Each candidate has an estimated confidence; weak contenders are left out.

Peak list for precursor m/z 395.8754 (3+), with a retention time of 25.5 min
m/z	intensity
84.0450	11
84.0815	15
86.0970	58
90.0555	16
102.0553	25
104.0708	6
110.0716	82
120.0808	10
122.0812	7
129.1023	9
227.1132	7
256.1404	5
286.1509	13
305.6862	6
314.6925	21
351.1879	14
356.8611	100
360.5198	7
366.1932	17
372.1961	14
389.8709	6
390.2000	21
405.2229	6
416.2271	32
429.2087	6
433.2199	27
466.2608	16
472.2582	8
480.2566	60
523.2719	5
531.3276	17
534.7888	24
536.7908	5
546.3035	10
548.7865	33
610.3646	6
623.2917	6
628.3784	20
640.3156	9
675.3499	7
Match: REFIERQHA - 0.99
Modifications: none
Calculated monoisotopic mass: 1184.6051 Da
Precursor error: -0.6 ppm
Matched intensity: 58%
Protein: NADH dehydrogenase [ubiquinone] 1 beta subcomplex subunit 10 (NDUFB10, O96000)
Protein positions: 43-51
Observed mass: 1184.604 Da
Stretches of unproven order: R1-E2
Assignments:
84.0450  immonium E-H2O
86.0970  immonium L/I
90.0555  y1
102.0553  immonium E
110.0716  immonium H
120.0808  immonium F
227.1132  y2
256.1404  y4^2
286.1509  b2
389.8709  p-H2O^3
390.2000  p-NH3^3
405.2229  a3
416.2271  b6^2
433.2199  b3
480.2566  b7^2
546.3035  b4
548.7865  b8^2
623.2917  y5-NH3
640.3156  y5
675.3499  b5

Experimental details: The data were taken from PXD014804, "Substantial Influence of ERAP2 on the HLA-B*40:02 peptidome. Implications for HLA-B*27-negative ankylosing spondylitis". Material from Homo sapiens was analysed. Sample details: strain: HMy2.C1R transfected with HLA-B*40:02; material: B lymphoblastoid cells; extract: HLA class I-bound peptides (W6/32 immunoaffinity, acid elution). No enzymatic digestion preceded the measurement of these peptides. Precursors were fragmented using HCD; instrument: Q Exactive.